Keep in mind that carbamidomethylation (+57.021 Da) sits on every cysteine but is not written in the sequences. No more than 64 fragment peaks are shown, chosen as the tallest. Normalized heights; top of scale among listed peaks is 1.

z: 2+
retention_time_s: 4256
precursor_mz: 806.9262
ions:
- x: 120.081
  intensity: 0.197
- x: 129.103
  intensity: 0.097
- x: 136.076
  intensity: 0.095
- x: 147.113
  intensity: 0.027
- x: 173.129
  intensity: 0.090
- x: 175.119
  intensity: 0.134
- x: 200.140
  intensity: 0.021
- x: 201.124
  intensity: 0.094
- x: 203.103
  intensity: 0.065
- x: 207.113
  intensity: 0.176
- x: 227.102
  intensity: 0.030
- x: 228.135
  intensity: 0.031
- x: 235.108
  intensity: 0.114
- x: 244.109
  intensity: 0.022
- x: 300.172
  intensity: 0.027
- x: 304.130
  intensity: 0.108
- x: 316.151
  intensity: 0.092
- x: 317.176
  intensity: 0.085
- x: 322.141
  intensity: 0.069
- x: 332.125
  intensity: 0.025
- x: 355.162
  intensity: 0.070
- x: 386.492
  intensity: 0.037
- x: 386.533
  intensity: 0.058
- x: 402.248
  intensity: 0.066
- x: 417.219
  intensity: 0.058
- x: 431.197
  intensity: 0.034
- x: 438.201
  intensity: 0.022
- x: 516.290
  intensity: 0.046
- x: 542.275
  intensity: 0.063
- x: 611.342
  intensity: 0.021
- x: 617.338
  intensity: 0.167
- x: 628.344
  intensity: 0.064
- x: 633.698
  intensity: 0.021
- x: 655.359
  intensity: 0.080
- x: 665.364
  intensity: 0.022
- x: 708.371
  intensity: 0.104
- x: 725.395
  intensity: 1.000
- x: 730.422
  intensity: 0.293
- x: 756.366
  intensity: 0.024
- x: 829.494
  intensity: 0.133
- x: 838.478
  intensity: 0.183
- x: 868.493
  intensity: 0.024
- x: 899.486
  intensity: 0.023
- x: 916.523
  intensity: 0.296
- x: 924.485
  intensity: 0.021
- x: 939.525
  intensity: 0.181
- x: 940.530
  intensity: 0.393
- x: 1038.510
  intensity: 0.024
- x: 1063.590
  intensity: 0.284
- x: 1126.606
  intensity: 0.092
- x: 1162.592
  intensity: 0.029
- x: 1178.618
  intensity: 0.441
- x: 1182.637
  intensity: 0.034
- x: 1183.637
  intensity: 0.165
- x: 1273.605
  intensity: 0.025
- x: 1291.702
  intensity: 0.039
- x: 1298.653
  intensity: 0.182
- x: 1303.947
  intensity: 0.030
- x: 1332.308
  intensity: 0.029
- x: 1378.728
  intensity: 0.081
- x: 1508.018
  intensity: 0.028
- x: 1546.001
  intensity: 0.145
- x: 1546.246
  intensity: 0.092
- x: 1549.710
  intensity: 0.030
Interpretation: SFSIDFSVLTVQNR (fairly confident, 90%)
Molecular formula: C72H113N19O23
Monoisotopic mass: 1611.8257 Da
Error: +7.5 ppm
Backbone bonds with an ion: 11 of 13
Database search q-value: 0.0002
Neutral mass: 1611.838 Da
Fragment ions:
120.08 → immonium F
175.12 → y1
207.11 → a2
235.11 → b2
304.13 → b3-H2O
316.15 → internal-SID
322.14 → b3
417.22 → y3
516.29 → y4
617.34 → y5
730.42 → y6
829.49 → y7
916.52 → y8
1063.59 → y9
1178.62 → y10
1291.70 → y11
1378.73 → y12
Probably mixed in: ISIDGWTLPPENLR, charge 2, m/z 805.93; its peaks: b2 201.12, y3 402.25, y5 628.34, y6 725.40, y7 838.48, y8 939.53

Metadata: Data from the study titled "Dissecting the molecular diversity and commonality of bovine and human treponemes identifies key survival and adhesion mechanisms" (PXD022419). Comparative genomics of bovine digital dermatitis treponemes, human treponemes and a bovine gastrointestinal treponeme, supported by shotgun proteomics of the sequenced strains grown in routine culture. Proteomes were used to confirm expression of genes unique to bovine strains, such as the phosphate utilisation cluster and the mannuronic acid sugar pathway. Experimental condition: organism: Treponema phagedenis; material: cell pellet. Proteolysis: trypsin. Data were collected on Q Exactive.